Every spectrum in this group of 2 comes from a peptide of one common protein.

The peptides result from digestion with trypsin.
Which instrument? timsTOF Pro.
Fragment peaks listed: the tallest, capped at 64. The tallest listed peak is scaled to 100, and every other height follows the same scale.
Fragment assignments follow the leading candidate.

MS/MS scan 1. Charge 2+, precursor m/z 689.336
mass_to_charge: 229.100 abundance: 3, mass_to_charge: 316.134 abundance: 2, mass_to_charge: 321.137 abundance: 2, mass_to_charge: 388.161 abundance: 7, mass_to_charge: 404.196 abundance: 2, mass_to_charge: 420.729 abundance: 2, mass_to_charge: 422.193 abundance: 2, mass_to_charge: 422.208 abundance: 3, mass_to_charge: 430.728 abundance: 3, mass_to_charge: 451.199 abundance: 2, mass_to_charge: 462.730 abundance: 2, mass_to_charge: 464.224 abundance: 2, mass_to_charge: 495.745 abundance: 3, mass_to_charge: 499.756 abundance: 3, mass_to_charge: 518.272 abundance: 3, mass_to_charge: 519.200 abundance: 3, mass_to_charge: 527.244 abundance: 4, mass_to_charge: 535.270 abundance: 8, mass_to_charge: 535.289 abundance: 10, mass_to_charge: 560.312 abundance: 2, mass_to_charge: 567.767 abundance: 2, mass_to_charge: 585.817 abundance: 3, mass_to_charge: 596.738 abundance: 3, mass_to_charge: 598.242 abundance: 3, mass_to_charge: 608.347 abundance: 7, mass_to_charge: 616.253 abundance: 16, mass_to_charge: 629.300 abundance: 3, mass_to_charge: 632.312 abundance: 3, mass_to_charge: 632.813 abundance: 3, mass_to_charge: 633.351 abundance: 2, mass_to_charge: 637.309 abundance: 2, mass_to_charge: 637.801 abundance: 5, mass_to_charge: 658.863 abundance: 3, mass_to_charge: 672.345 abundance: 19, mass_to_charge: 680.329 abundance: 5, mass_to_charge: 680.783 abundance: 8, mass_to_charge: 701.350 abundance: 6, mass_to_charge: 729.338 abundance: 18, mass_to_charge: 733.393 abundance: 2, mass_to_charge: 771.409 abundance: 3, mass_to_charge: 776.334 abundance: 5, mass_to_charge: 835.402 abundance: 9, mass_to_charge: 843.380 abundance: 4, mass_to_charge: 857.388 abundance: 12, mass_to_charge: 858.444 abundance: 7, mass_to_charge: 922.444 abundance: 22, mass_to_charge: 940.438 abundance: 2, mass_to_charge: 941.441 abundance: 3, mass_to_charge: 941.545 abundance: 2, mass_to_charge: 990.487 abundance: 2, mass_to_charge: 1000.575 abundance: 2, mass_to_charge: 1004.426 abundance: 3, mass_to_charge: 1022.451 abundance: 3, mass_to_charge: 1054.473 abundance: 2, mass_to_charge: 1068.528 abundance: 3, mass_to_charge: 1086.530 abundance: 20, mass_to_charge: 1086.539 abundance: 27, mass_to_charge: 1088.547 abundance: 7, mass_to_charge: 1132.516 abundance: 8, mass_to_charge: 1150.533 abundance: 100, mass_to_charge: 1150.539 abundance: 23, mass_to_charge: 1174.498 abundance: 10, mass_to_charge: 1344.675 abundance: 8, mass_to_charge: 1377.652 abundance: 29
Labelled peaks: 422.208 = y3 +QM[+15.9949]K | 535.289 = y4 +I | 672.345 = y5 +H | 835.402 = y6 +Y | 922.444 = y7 +S | 527.244 = y8 2+ +M | 1150.539 = y9 +P | 632.312 = y10 2+ +I | 843.380 = b7 | 422.193 = b7 2+ | 404.196 = y3-H2O | 608.347 = y5-CH4SO | 771.409 = y6-CH4SO | 858.444 = y7-CH4SO | 1086.539 = y9-CH4SO | 1132.516 = y9-H2O | 680.329 = prec-H2O 2+ | 316.134 = internal PMS | 388.161 = internal SYH | 519.200 = internal MSYH | 616.253 = internal PMSYH | 729.338 = internal PMSYHI | 632.813 = y10 2+ iso1
Suggested sequence: NIPMSYHIQM[+15.9949]K - 0.99

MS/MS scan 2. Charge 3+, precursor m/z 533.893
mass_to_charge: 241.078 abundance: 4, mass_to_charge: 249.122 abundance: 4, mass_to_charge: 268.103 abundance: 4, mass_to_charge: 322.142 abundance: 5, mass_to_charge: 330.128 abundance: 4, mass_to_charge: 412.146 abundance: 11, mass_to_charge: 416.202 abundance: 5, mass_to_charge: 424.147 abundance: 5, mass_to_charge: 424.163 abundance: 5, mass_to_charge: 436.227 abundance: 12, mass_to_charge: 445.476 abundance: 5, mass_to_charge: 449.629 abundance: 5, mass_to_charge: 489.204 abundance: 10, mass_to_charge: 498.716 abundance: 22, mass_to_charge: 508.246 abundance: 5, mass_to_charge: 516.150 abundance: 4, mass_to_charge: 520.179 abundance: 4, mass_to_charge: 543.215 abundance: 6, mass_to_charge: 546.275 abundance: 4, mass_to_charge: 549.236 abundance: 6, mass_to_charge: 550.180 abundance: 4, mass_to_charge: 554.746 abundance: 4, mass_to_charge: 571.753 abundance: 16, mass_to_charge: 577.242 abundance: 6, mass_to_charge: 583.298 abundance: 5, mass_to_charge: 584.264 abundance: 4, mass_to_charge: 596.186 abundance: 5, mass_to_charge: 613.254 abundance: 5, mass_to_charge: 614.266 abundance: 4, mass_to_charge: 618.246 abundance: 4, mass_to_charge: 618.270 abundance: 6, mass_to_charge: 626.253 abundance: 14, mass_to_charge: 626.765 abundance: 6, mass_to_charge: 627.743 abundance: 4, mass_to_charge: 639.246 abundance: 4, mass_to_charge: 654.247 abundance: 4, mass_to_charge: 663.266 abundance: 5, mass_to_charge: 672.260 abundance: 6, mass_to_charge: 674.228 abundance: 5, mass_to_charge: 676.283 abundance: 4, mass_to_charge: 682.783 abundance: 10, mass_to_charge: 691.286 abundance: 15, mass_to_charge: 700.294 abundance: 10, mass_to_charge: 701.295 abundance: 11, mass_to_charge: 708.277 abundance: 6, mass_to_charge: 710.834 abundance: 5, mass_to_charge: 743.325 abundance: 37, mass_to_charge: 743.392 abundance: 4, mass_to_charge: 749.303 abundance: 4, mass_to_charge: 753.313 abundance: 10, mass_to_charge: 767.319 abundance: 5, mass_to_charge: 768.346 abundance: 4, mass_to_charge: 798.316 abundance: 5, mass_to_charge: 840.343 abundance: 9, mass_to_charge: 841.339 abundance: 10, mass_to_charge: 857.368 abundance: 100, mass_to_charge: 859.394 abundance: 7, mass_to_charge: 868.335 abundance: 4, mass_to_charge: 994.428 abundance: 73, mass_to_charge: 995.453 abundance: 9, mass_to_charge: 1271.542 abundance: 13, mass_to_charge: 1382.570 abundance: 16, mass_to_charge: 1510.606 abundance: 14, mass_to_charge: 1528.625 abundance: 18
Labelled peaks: 436.227 = y3 +NFR | 583.298 = y4 +F | 743.325 = y5 +C[+57.0215] | 857.368 = y6 +N | 994.428 = y7 +H | 700.294 = y10 2+ +EEF | 1528.625 = y11 +E | 330.128 = b3 +AEE | 840.343 = y6-NH3 | 489.204 = y7-NH3 2+ | 626.765 = y9-H2O 2+ | 691.286 = y10-H2O 2+ | 1510.606 = y11-H2O | 543.215 = internal EEFH
Suggested sequence: AEEEFHNC[+57.0215]FNFR - 0.99

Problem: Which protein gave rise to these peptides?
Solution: Alpha-2-macroglobulin-like isoform X1 (LOC113058412, A0A6P6LBY7, Carassius auratus).

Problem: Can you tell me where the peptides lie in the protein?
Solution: AEEEFHNCFNFR (78-89), NIPMSYHIQMK (1396-1406).

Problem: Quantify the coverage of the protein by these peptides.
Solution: In residues: 23 of 1440, or 2%.